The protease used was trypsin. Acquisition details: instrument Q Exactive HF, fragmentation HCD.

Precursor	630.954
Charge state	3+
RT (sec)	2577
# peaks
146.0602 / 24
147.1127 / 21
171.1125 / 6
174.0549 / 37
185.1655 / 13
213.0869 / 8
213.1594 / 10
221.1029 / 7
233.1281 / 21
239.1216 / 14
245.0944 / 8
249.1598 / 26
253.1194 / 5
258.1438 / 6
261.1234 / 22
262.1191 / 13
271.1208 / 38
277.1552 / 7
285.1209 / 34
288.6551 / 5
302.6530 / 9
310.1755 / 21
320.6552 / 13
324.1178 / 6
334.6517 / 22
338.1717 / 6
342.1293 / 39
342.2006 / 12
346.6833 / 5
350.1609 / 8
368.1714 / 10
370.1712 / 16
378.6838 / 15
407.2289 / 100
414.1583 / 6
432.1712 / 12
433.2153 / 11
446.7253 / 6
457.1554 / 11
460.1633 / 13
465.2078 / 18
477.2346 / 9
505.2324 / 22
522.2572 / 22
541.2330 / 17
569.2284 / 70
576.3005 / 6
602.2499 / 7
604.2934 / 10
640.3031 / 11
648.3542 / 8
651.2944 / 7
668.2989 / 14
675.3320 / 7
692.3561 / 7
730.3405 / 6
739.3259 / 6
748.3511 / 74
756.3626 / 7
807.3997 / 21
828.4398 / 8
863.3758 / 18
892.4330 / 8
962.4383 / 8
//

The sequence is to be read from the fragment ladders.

Neutral precursor mass: 1889.840 Da, from m/z 630.954 at charge 3+.

Here is the y series, read from the C-terminus and starting from water plus a proton (19.018):
y1 147.1127: +128.0949 = K
y2 310.1755: +163.0628 = Y
y3 407.2289: +97.0534 = P
y4 522.2572: +115.0283 = D
y5 651.2944: +129.0372 = E
y6 748.3511: +97.0567 = P
y7 863.3758: +115.0247 = D
y8 962.4383: +99.0625 = V
Going from the last y ion to the whole peptide (MH+): 928.41 = an unresolved gap

In the b series, reading runs from the N-terminus and begins at a proton (1.007):
b? 432.1712: +431.1639 = an unresolved gap
b? 569.2284: +137.0572 = H
b? 668.2989: +99.0705 = V
b? 739.3259: +71.0270 = A

From b 739.3259, y 962.4383 and the neutral mass: 190.09 = W(+3.99)

Reading, N- to C-terminus: [431.1639 Da]HVAW[+3.9949]VDPEDPYK (unresolved stretches are given as masses).

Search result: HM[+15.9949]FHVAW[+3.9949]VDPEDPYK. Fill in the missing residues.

HM[+15.9949]F weighs 431.163, for the gap of 431.1639.
The whole peptide comes to 1889.841 Da, against 1889.840 measured.

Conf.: strong
Peak labels:
- y3, 407.2289
- y6, 748.3511
- b4, 569.2284
- internal DPE, 342.1293
- b4++, 285.1209
- y4, 522.2572
- y4-NH3, 505.2324
- internal PY, 261.1234
- b5++, 334.6517
- internal PY-CO, 233.1281
- y1, 147.1127
- y2, 310.1755
- b7++, 465.2078
- y7, 863.3758
- a4, 541.2330
- b6++, 370.1712
- b5, 668.2989
- internal AW[+3.9949], 262.1191
- b3, 432.1712
- a5, 640.3031
- internal DPED, 457.1554
- b3-CH4SO, 368.1714
- y8, 962.4383
- internal DP, 213.0869
- b2-CH4SO, 221.1029
- y5, 651.2944
- b6-CH4SO, 675.3320
- b3-H2O, 414.1583
- internal DPE-H2O, 324.1178
- y12++, 730.3405
- b6, 739.3259
- internal VA, 171.1125
- y4-NH3++, 253.1194